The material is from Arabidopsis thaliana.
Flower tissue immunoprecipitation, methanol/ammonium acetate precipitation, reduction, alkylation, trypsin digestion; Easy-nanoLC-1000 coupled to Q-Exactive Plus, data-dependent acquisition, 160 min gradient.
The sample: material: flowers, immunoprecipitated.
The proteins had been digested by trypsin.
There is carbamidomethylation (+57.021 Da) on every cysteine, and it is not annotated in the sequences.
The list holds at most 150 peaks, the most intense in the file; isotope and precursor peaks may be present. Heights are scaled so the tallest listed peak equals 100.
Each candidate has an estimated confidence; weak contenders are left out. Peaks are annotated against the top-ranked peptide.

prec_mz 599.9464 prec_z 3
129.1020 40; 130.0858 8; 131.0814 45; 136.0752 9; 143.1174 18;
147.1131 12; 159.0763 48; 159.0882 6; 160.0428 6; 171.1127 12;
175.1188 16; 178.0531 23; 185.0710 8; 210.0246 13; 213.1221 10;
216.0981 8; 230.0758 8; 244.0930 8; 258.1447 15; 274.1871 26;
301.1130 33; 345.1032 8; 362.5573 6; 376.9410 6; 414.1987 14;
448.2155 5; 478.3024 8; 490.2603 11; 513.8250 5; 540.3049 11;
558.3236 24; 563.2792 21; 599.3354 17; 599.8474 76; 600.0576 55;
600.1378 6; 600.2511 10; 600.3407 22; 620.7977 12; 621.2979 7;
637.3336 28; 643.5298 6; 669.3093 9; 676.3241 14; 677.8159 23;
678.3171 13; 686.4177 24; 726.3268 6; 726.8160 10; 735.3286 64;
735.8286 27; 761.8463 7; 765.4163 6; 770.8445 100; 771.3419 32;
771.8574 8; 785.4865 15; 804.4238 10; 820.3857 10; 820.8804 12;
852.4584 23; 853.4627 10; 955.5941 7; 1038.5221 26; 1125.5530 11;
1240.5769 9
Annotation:
175.1188 → y1 +R
274.1871 → y2 +V
490.2603 → y4 +SE
637.3336 → y5 +F
765.4163 → y6 +K
852.4584 → y7 +S
1038.5221 → y9 +GE
1125.5530 → y10 +S
563.2792 → y10 2+
1240.5769 → y11 +D
620.7977 → y11 2+
677.8159 → y12 2+ +N
735.3286 → y13 2+ +D
770.8445 → y14 2+ +A
820.3857 → y15 2+ +V
159.0763 → b2 +SA
258.1447 → b3 +V
669.3093 → y12-NH3 2+
726.3268 → y13-H2O 2+
726.8160 → y13-NH3 2+
761.8463 → y14-H2O 2+
131.0814 → a2
143.1174 → internal AV-CO
171.1127 → internal AV
230.0758 → internal DN
301.1130 → internal ADN
345.1032 → internal DND
621.2979 → y11 2+ isotope
678.3171 → y12 2+ isotope
735.8286 → y13 2+ isotope
771.3419 → y14 2+ isotope
820.8804 → y15 2+ isotope
853.4627 → y7 isotope
Putative IDs:
* SAVADNDSGESKFSEVR	secure, 99%
Explained intensity: 58%
Bonds covered: 13 of 16
Source protein: Probable prolyl 4-hydroxylase 4 (P4H4, Q8LAN3)